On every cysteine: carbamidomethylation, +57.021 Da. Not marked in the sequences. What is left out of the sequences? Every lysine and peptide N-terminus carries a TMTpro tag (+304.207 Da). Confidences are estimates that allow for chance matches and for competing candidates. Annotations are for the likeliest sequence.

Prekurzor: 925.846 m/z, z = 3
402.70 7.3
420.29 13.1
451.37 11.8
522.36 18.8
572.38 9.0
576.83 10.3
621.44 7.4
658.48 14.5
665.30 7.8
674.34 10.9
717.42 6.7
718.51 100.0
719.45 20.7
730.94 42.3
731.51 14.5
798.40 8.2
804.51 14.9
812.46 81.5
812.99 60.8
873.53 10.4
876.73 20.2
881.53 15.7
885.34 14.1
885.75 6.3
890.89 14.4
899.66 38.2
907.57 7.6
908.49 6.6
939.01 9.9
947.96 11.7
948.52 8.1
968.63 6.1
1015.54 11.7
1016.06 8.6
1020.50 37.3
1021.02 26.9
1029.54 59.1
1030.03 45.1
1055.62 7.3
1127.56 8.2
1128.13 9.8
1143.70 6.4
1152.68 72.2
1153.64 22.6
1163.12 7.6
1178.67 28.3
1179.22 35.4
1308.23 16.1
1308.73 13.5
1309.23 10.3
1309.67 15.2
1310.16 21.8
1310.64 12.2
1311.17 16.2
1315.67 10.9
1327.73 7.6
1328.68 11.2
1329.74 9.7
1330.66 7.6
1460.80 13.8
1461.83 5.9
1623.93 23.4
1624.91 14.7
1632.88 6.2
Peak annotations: 451.37 y1 | 522.36 y2 | 621.44 y3 | 718.51 y4 | 881.53 y5 | 968.63 y6 | 1055.62 y7 | 1152.68 y8 | 576.83 y8(2+) | 1315.67 y9 | 658.48 y9(2+) | 1632.88 y12 | 1178.67 y18(2+) | 420.29 b1 | 804.51 b4 | 402.70 b4(2+) | 1143.70 b7 | 572.38 b7(2+) | 674.34 b9(2+) | 1460.80 b10 | 730.94 b10(2+) | 1623.93 b11 | 812.46 b11(2+) | 947.96 b14(2+) | 1029.54 b15(2+) | 1127.56 b17(2+) | 1163.12 b18(2+) | 665.30 b9-H2O(2+) | 939.01 b14-H2O(2+) | 1020.50 b15-H2O(2+) | 873.53 a5 | 719.45 y4 isotope | 1153.64 y8 isotope | 1461.83 b10 isotope | 1624.91 b11 isotope
Match: DIRDPLEGFLYPSSYPVAK (confidence 0.99)
Formula: C117[13C]14H201N25[15N]4O36
Calculated monoisotopic mass: 2774.5140 Da
Backbone bonds with an ion: 13 of 18
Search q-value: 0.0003
Taxon: Streptomyces formicae
Measured neutral mass: 2774.516 Da

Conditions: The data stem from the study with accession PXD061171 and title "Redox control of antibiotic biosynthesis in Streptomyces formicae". Sample source (organism): Streptomyces formicae. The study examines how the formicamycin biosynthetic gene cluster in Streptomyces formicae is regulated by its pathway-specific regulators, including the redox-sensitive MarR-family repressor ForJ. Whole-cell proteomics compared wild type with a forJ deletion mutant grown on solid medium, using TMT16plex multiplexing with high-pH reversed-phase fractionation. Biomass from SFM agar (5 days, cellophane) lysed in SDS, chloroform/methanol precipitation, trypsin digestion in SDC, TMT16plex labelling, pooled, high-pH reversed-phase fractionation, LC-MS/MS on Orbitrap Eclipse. The sample: material: whole-cell biomass; medium: SFM agar; time: 5 days growth. Proteolysis: trypsin. Acquired on Orbitrap Eclipse with CID. Fragments were measured at unit resolution, so match them within 0.5 m/z.